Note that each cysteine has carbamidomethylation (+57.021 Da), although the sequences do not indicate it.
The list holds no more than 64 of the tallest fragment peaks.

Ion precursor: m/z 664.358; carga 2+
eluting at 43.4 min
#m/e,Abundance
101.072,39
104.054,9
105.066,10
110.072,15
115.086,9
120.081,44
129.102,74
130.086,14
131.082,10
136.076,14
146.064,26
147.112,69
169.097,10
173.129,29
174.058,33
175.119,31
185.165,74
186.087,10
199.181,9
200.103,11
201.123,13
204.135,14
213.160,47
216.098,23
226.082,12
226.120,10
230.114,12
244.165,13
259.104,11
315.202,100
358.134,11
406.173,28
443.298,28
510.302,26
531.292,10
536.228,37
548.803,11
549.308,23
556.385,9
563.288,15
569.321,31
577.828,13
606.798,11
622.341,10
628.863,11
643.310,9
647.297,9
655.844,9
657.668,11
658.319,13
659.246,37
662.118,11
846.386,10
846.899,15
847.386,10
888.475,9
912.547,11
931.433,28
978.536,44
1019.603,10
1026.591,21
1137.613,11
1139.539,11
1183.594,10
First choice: (+42.01)-MQNNEIIKPAK (confident, 99%)
Formula: C57H98N16O18S
Theoretical neutral mass: 1326.6966 Da
Bond coverage: 8 of 10
Residues the ladder does not order: N4-E5, P9-A10
Fragment assignments: 147.112 (y1), 315.202 (y3), 443.298 (y4), 556.385 (y5), 912.547 (y8), 1026.591 (y9), 577.828 (y10²⁺), 174.058 (b1), 659.246 (b5), 129.102 (y1-H2O), 130.086 (y1-NH3), 201.123 (y2-NH3), 1137.613 (y10-NH3), 569.321 (y10-NH3²⁺), 146.064 (a1), 655.844 (p-NH3²⁺), 358.134 (NNE internal), 101.072 (Q immonium), 104.054 (M immonium)

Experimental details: Sample from Homo sapiens. Conditions of this sample: strain: U2OS; treatment: untreated; time: 0 h; extract: His10-SUMO-2 conjugate purification (denaturing). Proteins were proteolysed with trypsin. Peptide fragmentation: HCD.